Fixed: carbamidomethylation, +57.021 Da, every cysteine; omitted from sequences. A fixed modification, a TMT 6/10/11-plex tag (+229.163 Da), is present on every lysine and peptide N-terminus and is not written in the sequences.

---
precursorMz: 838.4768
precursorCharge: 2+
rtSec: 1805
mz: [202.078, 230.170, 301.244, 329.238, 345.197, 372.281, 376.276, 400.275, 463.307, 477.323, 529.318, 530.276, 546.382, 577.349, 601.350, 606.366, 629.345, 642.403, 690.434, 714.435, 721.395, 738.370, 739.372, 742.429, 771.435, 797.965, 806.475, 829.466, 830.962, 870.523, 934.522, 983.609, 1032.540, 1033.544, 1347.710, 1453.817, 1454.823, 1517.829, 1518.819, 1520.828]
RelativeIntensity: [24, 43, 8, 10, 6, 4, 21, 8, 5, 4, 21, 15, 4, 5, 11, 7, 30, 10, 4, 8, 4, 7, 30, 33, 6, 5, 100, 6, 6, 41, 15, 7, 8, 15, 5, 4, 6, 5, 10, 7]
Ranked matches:
1. DGQVIPM[Oxidation]LNSK (confidence 0.99)
Mods: oxidation on M7
Formula: C67[13C]8H128N16[15N]2O22S
Error: +0.6 ppm
Cleavages seen: 8 of 10
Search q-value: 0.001
Order taken from the database: G2-Q3, P6-M7
Marked peaks: 376.276 is y1, 463.307 is y2, 577.349 is y3, 690.434 is y4, 934.522 is y6, 345.197 is b1, 530.276 is b3, 629.345 is b4, 742.429 is b5, 870.523 is y6-64, 983.609 is y7-64, 601.350 is a4, 714.435 is a5, 806.475 is precursor-64^2, 829.466 is precursor-18^2, 230.170 is whole tag

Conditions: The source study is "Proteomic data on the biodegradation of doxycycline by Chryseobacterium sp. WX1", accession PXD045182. Source species: Chryseobacterium sp. P567. Protease: trypsin. Mass spectrometer: Orbitrap Exploris 480. Fragmentation method: HCD.